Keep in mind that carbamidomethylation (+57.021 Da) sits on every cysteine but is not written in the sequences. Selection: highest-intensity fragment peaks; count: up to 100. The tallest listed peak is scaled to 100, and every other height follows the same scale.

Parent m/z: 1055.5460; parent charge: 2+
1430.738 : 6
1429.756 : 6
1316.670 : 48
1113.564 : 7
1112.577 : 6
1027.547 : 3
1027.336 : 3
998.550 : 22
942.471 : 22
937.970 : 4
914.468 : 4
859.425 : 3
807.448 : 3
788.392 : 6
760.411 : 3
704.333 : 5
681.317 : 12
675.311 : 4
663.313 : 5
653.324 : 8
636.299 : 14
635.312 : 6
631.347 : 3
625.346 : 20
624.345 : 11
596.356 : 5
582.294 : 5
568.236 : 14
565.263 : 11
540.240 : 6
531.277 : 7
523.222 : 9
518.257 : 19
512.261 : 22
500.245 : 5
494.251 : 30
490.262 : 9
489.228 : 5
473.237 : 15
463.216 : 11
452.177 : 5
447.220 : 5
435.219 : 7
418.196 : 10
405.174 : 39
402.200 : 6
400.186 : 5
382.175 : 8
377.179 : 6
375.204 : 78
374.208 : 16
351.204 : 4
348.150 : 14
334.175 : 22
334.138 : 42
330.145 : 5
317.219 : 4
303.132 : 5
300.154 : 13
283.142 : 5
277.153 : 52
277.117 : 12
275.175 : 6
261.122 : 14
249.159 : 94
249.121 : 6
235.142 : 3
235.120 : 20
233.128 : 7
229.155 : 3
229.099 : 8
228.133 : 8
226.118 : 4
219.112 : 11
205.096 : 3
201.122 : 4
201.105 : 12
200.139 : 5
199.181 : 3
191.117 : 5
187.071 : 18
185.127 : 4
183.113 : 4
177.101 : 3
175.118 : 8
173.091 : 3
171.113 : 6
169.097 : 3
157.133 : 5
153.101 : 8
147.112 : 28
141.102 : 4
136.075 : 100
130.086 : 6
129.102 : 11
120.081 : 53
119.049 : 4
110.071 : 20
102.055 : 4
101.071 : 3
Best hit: YIGEFAIGFNPYILHPMK
Posterior probability: 0.99
Other contenders: none found
Theoretical neutral mass: 2109.0758 Da
Mass error: +0.8 ppm
Explained intensity: 70%
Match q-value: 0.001
Residues whose order the peaks leave open: Y1-I2, F5-A6, G8-F9, P11-I13, P16-M17
Peaks accounted for:
147.112 y1 +K
375.204 y3 +PM
512.261 y4 +H
625.346 y5 +L
998.550 y8 +PYI
1112.577 y9 +N
1316.670 y11 +GF
1429.756 y12 +I
277.153 b2 +YI
334.175 b3 +G
463.216 b4 +E
681.317 b6 +FA
129.102 y1-H2O
130.086 y1-NH3
261.122 y2-NH3
494.251 y4-H2O
663.313 b6-H2O
859.425 b15-H2O^2
249.159 a2
435.219 a4
653.324 a6
157.133 internal AI-CO
171.113 internal IG
177.101 internal GF-CO
185.127 internal AI
187.071 internal GE
191.117 internal FA-CO
201.105 internal PM-CO
205.096 internal GF
219.112 internal FA
229.099 internal PM
249.121 internal EF-CO
277.117 internal EF
300.154 internal IGE
334.138 internal GEF
374.208 internal PYI
405.174 internal GEFA
447.220 internal IGEF
624.345 internal PYILH
102.055 imm E
110.071 imm H
120.081 imm F
136.075 imm Y

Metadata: The protease here was trypsin. Analysis was carried out on Q Exactive. These are deconvoluted peaks, so an ion of higher charge, the precursor included, can appear at its 1+ m/z.